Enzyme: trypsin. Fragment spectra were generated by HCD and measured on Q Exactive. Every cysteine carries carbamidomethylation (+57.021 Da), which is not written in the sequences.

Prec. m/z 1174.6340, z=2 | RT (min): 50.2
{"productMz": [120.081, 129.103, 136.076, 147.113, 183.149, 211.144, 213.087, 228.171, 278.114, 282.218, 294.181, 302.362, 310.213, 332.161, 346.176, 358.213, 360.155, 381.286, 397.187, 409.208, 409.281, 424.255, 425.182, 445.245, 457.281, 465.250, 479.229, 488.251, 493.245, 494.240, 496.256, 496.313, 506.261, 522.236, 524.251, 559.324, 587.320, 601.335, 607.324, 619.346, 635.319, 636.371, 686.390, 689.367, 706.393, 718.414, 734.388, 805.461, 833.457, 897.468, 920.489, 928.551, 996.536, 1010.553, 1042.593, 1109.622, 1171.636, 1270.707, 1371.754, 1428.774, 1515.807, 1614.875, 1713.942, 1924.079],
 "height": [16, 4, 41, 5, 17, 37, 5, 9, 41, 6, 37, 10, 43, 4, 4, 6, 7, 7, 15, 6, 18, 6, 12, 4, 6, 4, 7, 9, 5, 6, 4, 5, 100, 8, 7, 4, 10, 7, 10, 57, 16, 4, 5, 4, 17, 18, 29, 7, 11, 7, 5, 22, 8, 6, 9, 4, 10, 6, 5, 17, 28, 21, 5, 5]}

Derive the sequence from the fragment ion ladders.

Charge 2+ and m/z 1174.6340 put the neutral mass of the precursor at 2347.253 Da.

In the y series, reading runs from the C-terminus and begins at water plus a proton (19.018):
y1 147.113: +128.095 = K
y2 294.181: +147.068 = F
y3 409.208: +115.027 = D
y4 506.261: +97.053 = P
y5 619.346: +113.085 = L/I
y6 718.414: +99.068 = V
y8 928.551: +210.137 = a mass that would fit L/I + P
y9 1042.593: +114.042 = N
y10 1171.636: +129.043 = E
y11 1270.707: +99.071 = V
y12 1371.754: +101.047 = T
y13 1428.774: +57.020 = G
y14 1515.807: +87.033 = S
y15 1614.875: +99.068 = V
y16 1713.942: +99.067 = V
y18 1924.079: +210.137 = a mass that would fit L/I + P
MH+ - last y ion: 424.18 = an open gap

Series: b; read from: N-terminus; start: a proton (1.007):
b 278.114: +277.107 = a mass that would fit N + Y
b 425.182: +147.068 = F
b 522.236: +97.054 = P
b 635.319: +113.083 = L/I
b 734.388: +99.069 = V
b 833.457: +99.069 = V
b 920.489: +87.032 = S

That gives (277.107 Da)FPLVVSGTVEN(210.137 Da)VLPDFK; these steps do not settle the rest. I and L are not distinguished.

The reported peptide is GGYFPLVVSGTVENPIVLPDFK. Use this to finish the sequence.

277.107: GGY, 277.106 by calculation
210.137: PI, 210.137 by calculation
Peptide mass: 2347.246 Da (calculated).

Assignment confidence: high
Peaks accounted for: 120.081 [imm. F] | 129.103 [y1-18] | 136.076 [imm. Y] | 147.113 [y1] | 183.149 [internal PL-28] | 211.144 [internal PL] | 213.087 [internal PD] | 278.114 [b3] | 294.181 [y2] | 310.213 [internal PLV] | 358.213 [internal FPL] | 360.155 [internal PDF] | 397.187 [a4] | 409.208 [y3] | 409.281 [internal PLVV] | 424.255 [internal NPIV] | 425.182 [b4] | 457.281 [internal FPLV] | 488.251 [y4-18] | 494.240 [a5] | 496.313 [internal PLVVS] | 506.261 [y4] | 522.236 [b5] | 601.335 [y5-18] | 607.324 [a6] | 619.346 [y5] | 635.319 [b6] | 706.393 [a7] | 718.414 [y6] | 734.388 [b7] | 805.461 [a8] | 833.457 [b8] | 920.489 [b9] | 928.551 [y8] | 1042.593 [y9] | 1171.636 [y10] | 1270.707 [y11] | 1371.754 [y12] | 1428.774 [y13] | 1515.807 [y14] | 1614.875 [y15] | 1713.942 [y16] | 1924.079 [y18]